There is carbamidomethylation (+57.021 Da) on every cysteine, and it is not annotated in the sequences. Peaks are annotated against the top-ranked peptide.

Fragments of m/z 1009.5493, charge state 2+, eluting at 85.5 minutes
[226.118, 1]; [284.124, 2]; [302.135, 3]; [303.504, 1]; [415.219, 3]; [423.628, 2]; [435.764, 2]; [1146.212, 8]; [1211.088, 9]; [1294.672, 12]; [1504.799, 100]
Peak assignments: y11 = 1294.672 | y13 = 1504.799 | b3 = 302.135 | b4 = 415.219 | b3-H2O = 284.124 | int PQ = 226.118
Candidate: DSVLVPIPQYPLYSASIR - 60%
Precursor neutral mass: 2017.084 Da

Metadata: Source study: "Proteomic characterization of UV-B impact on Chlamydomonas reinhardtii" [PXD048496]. Sample from Chlamydomonas reinhardtii. The sample: material: cells, membrane-enriched pellet; treatment: UV-B; time: 16 h; medium: High Salt Medium. The protease used was trypsin. The instrument used was Q Exactive HF.